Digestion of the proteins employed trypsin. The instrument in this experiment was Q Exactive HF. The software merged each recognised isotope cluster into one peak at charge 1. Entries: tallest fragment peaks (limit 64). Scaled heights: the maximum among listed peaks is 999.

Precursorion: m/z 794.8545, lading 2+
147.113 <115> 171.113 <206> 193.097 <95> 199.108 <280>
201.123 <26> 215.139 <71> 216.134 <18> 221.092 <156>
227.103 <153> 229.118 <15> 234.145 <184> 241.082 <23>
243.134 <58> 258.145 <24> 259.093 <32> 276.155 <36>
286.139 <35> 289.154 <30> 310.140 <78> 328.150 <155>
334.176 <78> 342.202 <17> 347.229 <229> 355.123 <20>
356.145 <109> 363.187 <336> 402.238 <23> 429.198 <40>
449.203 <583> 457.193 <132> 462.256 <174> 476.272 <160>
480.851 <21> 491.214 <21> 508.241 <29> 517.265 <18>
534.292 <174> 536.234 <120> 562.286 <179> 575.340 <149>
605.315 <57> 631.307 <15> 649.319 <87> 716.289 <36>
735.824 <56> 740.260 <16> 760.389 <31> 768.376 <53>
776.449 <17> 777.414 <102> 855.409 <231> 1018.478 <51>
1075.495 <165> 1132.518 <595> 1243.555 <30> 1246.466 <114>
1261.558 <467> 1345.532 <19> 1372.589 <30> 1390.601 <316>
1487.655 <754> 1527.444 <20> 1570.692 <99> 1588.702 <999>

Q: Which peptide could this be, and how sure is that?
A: TPEEGGYSYEISEK (0.99)

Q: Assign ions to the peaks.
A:
y1	147.113
a2	171.113
internal GY-28	193.097
b2	199.108
internal IS	201.123
internal EI-28	215.139
internal GY	221.092
internal PE	227.103
internal EE-18	241.082
internal EI	243.134
y2-18	258.145
internal EE	259.093
y2	276.155
b3-18	310.140
b3	328.150
internal PEE	356.145
y3	363.187
a4	429.198
b4	457.193
y4	476.272
y5	605.315
b7-18	716.289
y13-17(2+)	735.824
y6	768.376
y7	855.409
y8	1018.478
y9	1075.495
y10	1132.518
y11-18	1243.555
y11	1261.558
y12-18	1372.589
y12	1390.601
y13	1487.655
precursor	1588.702

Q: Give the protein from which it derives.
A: Microtubule-associated protein 1B (Map1b, P14873), residues 1945 to 1958.

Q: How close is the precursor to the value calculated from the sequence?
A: With a calculated m/z of 794.8543, the error comes to +0.3 ppm.

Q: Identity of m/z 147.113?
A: Identity of m/z 147.113: y1 - the last residue (K), charge 1+.

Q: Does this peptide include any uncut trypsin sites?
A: None were missed.